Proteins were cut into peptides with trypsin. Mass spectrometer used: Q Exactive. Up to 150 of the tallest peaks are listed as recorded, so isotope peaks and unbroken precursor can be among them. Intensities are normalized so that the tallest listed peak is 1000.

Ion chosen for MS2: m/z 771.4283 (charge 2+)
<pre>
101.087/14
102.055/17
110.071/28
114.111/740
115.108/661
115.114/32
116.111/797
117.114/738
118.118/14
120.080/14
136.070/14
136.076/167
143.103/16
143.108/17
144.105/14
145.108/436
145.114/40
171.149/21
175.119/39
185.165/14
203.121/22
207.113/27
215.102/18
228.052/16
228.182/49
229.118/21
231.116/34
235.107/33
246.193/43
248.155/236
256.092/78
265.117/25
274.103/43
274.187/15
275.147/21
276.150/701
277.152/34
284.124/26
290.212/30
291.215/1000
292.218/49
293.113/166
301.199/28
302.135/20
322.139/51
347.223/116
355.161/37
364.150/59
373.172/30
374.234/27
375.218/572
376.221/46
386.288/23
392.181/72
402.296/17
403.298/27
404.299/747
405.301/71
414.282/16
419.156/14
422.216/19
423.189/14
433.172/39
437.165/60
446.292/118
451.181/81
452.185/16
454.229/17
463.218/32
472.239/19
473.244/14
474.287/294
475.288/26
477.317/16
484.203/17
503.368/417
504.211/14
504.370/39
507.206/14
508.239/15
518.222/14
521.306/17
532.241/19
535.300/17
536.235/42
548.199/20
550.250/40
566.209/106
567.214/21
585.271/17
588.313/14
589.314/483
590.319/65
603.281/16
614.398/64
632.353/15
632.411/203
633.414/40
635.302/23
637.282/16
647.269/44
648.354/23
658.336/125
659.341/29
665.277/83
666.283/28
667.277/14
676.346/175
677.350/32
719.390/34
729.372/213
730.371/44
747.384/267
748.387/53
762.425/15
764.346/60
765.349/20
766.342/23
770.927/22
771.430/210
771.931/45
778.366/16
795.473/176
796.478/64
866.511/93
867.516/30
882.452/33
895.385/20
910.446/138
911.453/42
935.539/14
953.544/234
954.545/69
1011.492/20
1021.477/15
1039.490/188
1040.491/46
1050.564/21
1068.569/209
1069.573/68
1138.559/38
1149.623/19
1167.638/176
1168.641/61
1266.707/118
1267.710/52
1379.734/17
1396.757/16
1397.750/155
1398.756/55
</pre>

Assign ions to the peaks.
y(1) +K(+144.10)	291.215
y(2) +I	404.299
y(3) +V	503.368
y(4) +E	632.411
y(5) +Y	795.473
y(6) +A	866.511
y(7) +S	953.544
y(8) +D	1068.569
y(9) +V	1167.638
y(10) +V	1266.707
b(1) +(+144.10)-M	276.150
b(2) +V	375.218
b(3) +V	474.287
b(4) +D	589.314
b(5) +S	676.346
b(6) +A	747.384
b(7) +Y	910.446
b(8) +E	1039.490
b(9) +V	1138.559
y(1)-NH3	274.187
y(2)-H2O	386.288
y(4)-H2O	614.398
y(7)-H2O	935.539
y(8)-H2O	1050.564
y(9)-H2O	1149.623
b(5)-H2O	658.336
b(6)-H2O	729.372
b(8)-H2O	1021.477
a(1)	248.155
a(2)	347.223
a(3)	446.292
a(5)	648.354
a(6)	719.390
a(7)	882.452
a(8)	1011.492
precursor-H2O++	762.425
precursor++	771.430
internal-AY-CO	207.113
internal-VD	215.102
internal-EV	229.118
internal-AY	235.107
internal-DSA-H2O	256.092
internal-YE-CO	265.117
internal-DSA	274.103
internal-VDS-H2O	284.124
internal-YE	293.113
internal-VDS	302.135
internal-SAY	322.139
internal-AYE	364.150
internal-VDSA	373.172
internal-YEV	392.181
internal-DSAY	437.165
internal-SAYE	451.181
internal-AYEV	463.218
imm. E	102.055
imm. Y	136.076
intact tag	145.108
reporter	114.111
reporter	115.108
reporter	115.114
reporter	116.111
reporter	117.114
reporter 13C	118.118
b(1) 13C	277.152
y(1) 13C	292.218
b(2) 13C	376.221
y(2) 13C	405.301
internal-SAYE 13C	452.185
b(3) 13C	475.288
y(3) 13C	504.370
b(4) 13C	590.319
y(4) 13C	633.414
b(5)-H2O 13C	659.341
b(5) 13C	677.350
b(6)-H2O 13C	730.371
b(6) 13C	748.387
precursor++ 13C	771.931
y(5) 13C	796.478
y(6) 13C	867.516
b(7) 13C	911.453
y(7) 13C	954.545
b(8) 13C	1040.491
y(8) 13C	1069.573
y(9) 13C	1168.641
y(10) 13C	1267.710

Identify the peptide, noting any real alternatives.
{"(+144.10)-MVVDSAYEVIK(+144.10)": "99%"}

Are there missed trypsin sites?
None were missed.

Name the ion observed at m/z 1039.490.
The peak at m/z 1039.490 is the ion b(8), which here means the first 8 residues (MVVDSAYE), charge 1+.

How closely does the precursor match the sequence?
Taking 771.4280 as the calculated m/z, the error equals +0.4 ppm.

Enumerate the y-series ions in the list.
y1, y2, y3, y4, y5, y6, y7, y8, y9 and y10.